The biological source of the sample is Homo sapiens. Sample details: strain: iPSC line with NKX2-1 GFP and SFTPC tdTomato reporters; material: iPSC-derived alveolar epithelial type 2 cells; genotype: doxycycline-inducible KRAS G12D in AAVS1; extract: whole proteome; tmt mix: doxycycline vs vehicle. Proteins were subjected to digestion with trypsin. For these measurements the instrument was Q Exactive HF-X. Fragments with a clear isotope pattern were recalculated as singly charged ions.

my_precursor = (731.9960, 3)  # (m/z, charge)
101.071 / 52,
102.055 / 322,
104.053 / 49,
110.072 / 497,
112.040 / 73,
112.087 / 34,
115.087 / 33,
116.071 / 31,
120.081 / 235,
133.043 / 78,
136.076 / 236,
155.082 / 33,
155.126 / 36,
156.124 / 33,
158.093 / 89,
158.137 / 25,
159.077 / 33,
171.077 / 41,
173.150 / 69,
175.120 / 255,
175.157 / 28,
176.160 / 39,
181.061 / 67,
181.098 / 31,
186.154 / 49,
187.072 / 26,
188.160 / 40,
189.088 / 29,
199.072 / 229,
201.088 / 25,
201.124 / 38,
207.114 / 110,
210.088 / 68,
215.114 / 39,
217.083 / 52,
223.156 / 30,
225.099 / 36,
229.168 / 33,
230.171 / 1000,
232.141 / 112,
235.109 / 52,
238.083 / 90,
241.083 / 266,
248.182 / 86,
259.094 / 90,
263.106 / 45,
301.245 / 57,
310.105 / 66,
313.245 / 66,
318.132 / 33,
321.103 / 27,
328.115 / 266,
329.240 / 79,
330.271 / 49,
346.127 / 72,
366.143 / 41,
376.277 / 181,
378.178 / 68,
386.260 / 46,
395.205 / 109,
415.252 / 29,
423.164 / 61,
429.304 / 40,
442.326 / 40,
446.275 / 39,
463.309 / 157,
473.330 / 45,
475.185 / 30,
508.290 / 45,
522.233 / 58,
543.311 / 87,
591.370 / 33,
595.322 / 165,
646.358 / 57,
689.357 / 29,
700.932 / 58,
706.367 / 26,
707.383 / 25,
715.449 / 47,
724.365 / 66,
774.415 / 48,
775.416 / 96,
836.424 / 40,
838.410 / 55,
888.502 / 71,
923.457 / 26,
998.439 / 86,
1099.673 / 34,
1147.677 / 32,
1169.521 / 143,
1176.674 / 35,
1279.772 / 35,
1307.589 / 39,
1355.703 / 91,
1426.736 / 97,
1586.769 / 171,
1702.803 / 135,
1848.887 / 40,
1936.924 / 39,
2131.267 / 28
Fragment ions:
175.12  y1+
232.14  y2+
395.21  y3+
508.29  y4+
595.32  y5+
724.37  y6+
838.41  y7+
998.44  y8+
1355.70  y9+
1426.74  y10+
1586.77  y11+
259.09  b2+
346.13  b3+
158.09  y1-NH3+
215.11  y2-NH3+
378.18  y3-NH3+
241.08  b2-H2O+
328.12  b3-H2O+
475.19  b4-H2O+
102.06  a1+
318.13  a3+
112.09  R-NH3 immonium
120.08  F immonium
133.04  C(cam) immonium
136.08  Y immonium
230.17  whole tag
Best match: (ac)-SESFDC(cam)AK(tmt)C(cam)NESLYGR
Confidence: 99%
Close rivals: none found
Molecular formula: C88[13C]4H141N24[15N]O33S2
Calculated mass: 2192.9670 Da
Bonds covered: 13 of 15
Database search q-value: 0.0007
From protein: Four and a half LIM domains protein 3 (FHL3, Q13643)
Position in protein: 2-17
Measured neutral mass: 2192.966 Da